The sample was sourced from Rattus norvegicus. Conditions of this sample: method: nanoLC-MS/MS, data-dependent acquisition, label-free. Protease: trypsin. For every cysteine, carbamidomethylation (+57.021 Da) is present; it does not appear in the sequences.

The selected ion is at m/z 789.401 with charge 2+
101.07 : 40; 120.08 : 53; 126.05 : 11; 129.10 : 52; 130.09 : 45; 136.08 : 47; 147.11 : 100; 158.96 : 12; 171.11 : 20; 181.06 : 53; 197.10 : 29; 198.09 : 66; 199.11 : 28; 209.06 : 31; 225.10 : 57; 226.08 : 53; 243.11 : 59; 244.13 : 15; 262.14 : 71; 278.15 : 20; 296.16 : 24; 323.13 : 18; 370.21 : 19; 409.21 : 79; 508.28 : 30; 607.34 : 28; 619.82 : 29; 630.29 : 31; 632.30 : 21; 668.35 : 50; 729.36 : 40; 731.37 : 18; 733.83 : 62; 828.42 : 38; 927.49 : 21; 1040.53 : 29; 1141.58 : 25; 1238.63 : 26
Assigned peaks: 101.07 a1+, 120.08 imm(F), 129.10 y1-H2O+, 130.09 y1-NH3+, 136.08 imm(Y), 147.11 y1+, 171.11 int. PT-CO, 199.11 int. PT, 225.10 b2-H2O+, 226.08 b2-NH3+, 243.11 b2+, 244.13 y2-H2O+, 262.14 y2+, 278.15 int. PPT-H2O, 296.16 int. PPT, 323.13 b3-NH3+, 370.21 int. GNVV, 409.21 y3+, 508.28 y4+, 607.34 y5+, 619.82 y11++, 630.29 int. PPTYGN, 632.30 int. PTYGNV, 668.35 y12++, 1040.53 y9+, 1141.58 y10+, 1238.63 y11+
First choice: QNPPTYGNVVVFDK (confidence 0.99)
Modified residues: none | Formula: C72H108N18O22 | Bond coverage: 9 of 13 | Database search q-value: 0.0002